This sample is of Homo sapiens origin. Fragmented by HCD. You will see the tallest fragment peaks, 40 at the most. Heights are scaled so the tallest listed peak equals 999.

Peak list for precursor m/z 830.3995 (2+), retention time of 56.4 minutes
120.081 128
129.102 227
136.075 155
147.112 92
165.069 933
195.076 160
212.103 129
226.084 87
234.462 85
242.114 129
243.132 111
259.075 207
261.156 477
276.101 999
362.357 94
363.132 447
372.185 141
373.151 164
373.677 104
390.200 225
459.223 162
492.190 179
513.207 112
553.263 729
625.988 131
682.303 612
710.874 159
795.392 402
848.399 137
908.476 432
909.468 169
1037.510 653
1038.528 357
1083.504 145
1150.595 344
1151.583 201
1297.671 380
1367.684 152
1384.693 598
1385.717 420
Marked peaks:
mz,ion
147.112,y1 +K
261.156,y2 +N
390.200,y3 +E
553.263,y4 +Y
682.303,y5 +E
795.392,y6 +L
908.476,y7 +L
1037.510,y8 +E
1150.595,y9 +L
1297.671,y10 +F
1384.693,y11 +S
276.101,b2 +M[Oxidation]Q
363.132,b3 +S
129.102,y1-H2O
372.185,y3-H2O
1367.684,y11-NH3
212.103,b2-CH4SO
259.075,b2-NH3
492.190,b4-H2O
848.399,b7-NH3
243.132,int. LE
120.081,imm. F
136.075,imm. Y
Suggested sequence: M[Oxidation]QSFLELLEYENK
ID confidence: 99%
Modifications: oxidation on M1
Theoretical neutral mass: 1658.7862 Da
Error: -1.0 ppm
Source protein: [Pyruvate dehydrogenase (acetyl-transferring)] kinase isozyme 3, mitochondrial (PDK3, Q15120)
Neutral mass: 1658.784 Da
Stretches of unproven order: M1-Q2